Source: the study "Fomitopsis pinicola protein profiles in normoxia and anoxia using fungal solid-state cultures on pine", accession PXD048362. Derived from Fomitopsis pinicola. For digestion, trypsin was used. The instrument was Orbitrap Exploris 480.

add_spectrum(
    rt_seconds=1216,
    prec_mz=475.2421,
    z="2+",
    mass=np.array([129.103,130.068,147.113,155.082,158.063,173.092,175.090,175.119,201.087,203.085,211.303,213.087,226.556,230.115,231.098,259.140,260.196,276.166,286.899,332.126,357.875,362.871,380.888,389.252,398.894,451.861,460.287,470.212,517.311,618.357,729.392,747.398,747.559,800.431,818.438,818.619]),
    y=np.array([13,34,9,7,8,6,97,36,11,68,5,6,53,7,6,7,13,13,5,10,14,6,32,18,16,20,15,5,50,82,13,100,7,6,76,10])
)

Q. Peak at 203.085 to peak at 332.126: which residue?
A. It works out to 129.041, which fits glutamate (E) (residue mass 129.043).

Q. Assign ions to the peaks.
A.
175.119 y_1 +R
276.166 y_2 +T
389.252 y_3 +L
460.287 y_4 +A
517.311 y_5 +G
618.357 y_6 +T
747.398 y_7 +E
818.438 y_8 +A
203.085 b_2 +MA
332.126 b_3 +E
259.140 y_2-NH3
729.392 y_7-H2O
800.431 y_8-H2O
175.090 a_2
173.092 internal-AE-CO
201.087 internal-AE
213.087 internal-ET-H2O
230.115 internal-TGA
231.098 internal-ET

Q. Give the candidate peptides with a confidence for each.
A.
  MAETGALTR: 99%

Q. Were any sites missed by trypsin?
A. No missed cleavages.